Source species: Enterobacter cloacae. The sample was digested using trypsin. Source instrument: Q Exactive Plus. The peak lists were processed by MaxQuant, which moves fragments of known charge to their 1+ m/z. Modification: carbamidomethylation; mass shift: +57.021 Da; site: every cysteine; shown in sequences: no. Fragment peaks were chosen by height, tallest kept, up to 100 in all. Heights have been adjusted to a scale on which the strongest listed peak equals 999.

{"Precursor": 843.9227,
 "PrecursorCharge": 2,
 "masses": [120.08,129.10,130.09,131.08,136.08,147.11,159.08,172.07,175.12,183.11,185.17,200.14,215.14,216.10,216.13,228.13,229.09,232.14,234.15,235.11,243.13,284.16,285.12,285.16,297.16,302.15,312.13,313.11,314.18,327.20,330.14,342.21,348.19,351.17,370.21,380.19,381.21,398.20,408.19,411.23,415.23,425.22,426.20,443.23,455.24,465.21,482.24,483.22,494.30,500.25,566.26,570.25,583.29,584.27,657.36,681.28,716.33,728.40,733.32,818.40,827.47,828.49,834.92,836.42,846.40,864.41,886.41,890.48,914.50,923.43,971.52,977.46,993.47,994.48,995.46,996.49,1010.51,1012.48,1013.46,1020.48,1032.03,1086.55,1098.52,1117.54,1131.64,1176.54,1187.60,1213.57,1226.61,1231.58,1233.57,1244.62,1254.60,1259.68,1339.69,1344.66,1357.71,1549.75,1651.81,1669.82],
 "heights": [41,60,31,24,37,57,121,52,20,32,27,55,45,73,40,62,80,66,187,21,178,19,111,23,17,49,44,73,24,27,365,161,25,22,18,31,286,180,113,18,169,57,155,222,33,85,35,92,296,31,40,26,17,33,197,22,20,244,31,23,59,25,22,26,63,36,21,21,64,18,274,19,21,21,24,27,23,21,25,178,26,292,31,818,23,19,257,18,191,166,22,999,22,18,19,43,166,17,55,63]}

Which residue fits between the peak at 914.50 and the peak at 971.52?
The peaks are 57.02 apart, matching glycine (G) with residue mass 57.02.

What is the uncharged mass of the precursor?
Result 1685.831 Da; calc: (m/z − 1.00728) × 2.

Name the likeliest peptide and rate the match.
1. TGGNLGTDGSVAYLFSK 0.99

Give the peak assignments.
  120.08 imm. F
  129.10 y1-H2O
  130.09 y1-NH3
  131.08 a2
  136.08 imm. Y
  147.11 y1
  159.08 b2
  172.07 int(GN)
  200.14 int(NL-CO)
  216.10 b3
  216.13 y2-H2O
  228.13 int(NL)
  229.09 int(GGN)
  234.15 y2
  235.11 int(AY)
  285.16 int(GNL)
  302.15 a4
  312.13 b4-H2O
  313.11 b4-NH3
  330.14 b4
  348.19 int(AYL)
  381.21 y3
  415.23 a5
  425.22 b5-H2O
  426.20 b5-NH3
  443.23 b5
  482.24 b6-H2O
  483.22 b6-NH3
  494.30 y4
  500.25 b6
  583.29 b7-H2O
  584.27 b7-NH3
  657.36 y5
  716.33 b8
  728.40 y6
  827.47 y7
  834.92 precursor-H2O++
  914.50 y8
  971.52 y9
  1012.48 b12-H2O
  1013.46 b12-NH3
  1086.55 y10
  1187.60 y11
  1226.61 y12-H2O
  1244.62 y12
  1339.69 y13-H2O
  1357.71 y13

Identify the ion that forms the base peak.
Ion y12 is the peak at m/z 1244.62: the last 12 residues (GTDGSVAYLFSK), charge 1+.

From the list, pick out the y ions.
y1, y2, y3, y4, y5, y6, y7, y8, y9, y10, y11, y12 and y13.

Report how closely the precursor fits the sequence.
Calculated m/z: 843.9203; error: +2.8 ppm.

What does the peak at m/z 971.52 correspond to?
Assignment for m/z 971.52: y9, i.e. the last 9 residues (GSVAYLFSK), charge 1+.